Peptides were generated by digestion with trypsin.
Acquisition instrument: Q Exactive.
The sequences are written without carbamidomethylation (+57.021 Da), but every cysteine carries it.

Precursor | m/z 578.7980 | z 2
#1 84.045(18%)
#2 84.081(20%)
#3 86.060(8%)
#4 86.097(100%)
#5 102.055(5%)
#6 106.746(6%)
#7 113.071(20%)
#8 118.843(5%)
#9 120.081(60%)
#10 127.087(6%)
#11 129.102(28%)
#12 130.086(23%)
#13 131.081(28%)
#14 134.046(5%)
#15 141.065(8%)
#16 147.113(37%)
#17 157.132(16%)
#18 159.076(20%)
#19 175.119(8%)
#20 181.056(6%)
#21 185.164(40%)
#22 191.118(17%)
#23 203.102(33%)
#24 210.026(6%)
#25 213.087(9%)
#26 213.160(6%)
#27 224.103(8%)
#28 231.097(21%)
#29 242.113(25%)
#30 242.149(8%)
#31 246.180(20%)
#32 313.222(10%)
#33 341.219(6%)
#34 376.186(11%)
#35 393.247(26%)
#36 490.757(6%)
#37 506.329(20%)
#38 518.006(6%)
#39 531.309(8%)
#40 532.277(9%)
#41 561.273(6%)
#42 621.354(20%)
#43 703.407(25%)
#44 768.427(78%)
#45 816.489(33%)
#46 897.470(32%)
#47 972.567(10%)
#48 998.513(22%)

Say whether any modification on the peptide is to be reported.
No, none.

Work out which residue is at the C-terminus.
K, lysine.

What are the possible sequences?
GTTEFDLFVK
Estimated probability: 99%

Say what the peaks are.
147.113 (y1+ +K), 246.180 (y2+ +V), 393.247 (y3+ +F), 506.329 (y4+ +L), 621.354 (y5+ +D), 768.427 (y6+ +F), 897.470 (y7+ +E), 998.513 (y8+ +T), 159.076 (b2+ +GT), 129.102 (y1-H2O+), 130.086 (y1-NH3+), 490.757 (y8-H2O++), 141.065 (b2-H2O+), 242.113 (b3-H2O+), 131.081 (a2+), 203.102 (int(TT)), 213.087 (int(TE-H2O)), 231.097 (int(TE)), 376.186 (int(FDL)), 84.045 (Imm-E-H2O), 84.081 (Imm-K-NH3), 86.097 (Imm-L/I), 102.055 (Imm-E), 120.081 (Imm-F)
Apparently also in the isolation window: LAGVLTAVGSLR (2+, m/z 578.86): 175.119 (y1+), 242.149 (b3+), 341.219 (b4+), 703.407 (y7+), 816.489 (y8+)